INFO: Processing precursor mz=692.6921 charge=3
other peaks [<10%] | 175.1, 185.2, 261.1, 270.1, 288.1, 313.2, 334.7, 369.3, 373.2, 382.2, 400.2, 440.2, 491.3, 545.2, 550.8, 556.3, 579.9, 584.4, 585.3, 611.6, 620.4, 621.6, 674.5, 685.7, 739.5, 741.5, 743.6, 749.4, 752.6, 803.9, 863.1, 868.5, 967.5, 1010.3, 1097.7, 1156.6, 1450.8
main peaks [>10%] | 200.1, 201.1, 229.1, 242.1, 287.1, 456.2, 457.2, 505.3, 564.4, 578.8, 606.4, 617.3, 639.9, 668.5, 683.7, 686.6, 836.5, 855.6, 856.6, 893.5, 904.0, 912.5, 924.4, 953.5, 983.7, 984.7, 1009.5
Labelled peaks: 175.1 (y1), 185.2 (y3²⁺), 242.1 (a2), 270.1 (b2), 313.2 (a3), 334.7 (y6²⁺), 369.3 (y3), 440.2 (y4), 639.9 (y13-H2O²⁺), 668.5 (y6), 739.5 (y7), 752.6 (a7), 803.9 (y16²⁺), 836.5 (y8), 868.5 (y17²⁺), 893.5 (y9), 904.0 (y18²⁺), 953.5 (y19²⁺), 967.5 (a9), 1450.8 (y15)
Candidate: [Carbamidomethyl]-IVAERPGTNSTGPAPMAPPR [very likely, 85%]
PTMs: carbamidomethylation on the N-terminus
Molecular formula: C88H146N28O28S
Theoretical neutral mass: 2075.0582 Da
Matched intensity: 36%
Backbone bonds with an ion: 12 of 19
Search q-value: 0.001
Observed mass: 2075.054 Da
Residues the ladder does not order: P6-T11, P15-M16

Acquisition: Source organism: Homo sapiens. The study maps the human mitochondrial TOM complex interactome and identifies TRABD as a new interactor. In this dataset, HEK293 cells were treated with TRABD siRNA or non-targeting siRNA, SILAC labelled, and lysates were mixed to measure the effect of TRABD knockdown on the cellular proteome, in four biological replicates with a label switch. SILAC-labelled HEK293 Flp-In T-REx cells, siRNA knockdown for 72 h, equal lysate amounts mixed, urea lysis, reduction/alkylation, tryptic in-solution digestion; Vanquish Neo UHPLC coupled to Orbitrap Ascend Tribrid. The protein sample was treated with trypsin for digestion. Spectra from Orbitrap Ascend, fragmentation method HCD. The fragment scans are low resolution (about ±0.5 m/z).